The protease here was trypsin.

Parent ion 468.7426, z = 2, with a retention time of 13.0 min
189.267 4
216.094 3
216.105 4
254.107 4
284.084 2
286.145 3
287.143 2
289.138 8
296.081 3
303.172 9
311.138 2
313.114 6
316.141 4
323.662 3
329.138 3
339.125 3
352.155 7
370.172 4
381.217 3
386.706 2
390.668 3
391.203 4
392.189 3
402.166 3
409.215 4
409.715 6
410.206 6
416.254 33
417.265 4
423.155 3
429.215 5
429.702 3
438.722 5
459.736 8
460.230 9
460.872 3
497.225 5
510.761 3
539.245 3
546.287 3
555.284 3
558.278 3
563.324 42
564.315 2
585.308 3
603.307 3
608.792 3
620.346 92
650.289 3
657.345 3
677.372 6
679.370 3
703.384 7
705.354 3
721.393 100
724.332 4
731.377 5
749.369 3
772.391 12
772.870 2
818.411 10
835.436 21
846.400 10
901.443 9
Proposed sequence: TNTGFLQR
Confidence: very high, 99%
Not ruled out: -
Modified residues: none
Formula: C40H65N13O13
Monoisotopic mass: 935.4825 Da
Precursor mass error: -12.6 ppm
Explained intensity: 65%
Backbone bonds with an ion: 6 of 7
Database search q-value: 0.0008
Taxon: Homo sapiens
Measured neutral mass: 935.471 Da
Order taken from the database: Q7-R8
Peak assignments: b2 at 216.094, y2-NH3 at 286.145, y2 at 303.172, y7-H2O(2+) at 409.215, y7-NH3(2+) at 409.715, y3 at 416.254, p-H2O(2+) at 459.736, p-NH3(2+) at 460.230, y4-NH3 at 546.287, y4 at 563.324, y5-NH3 at 603.307, y5 at 620.346, y6-H2O at 703.384, y6 at 721.393, y7-NH3 at 818.411, y7 at 835.436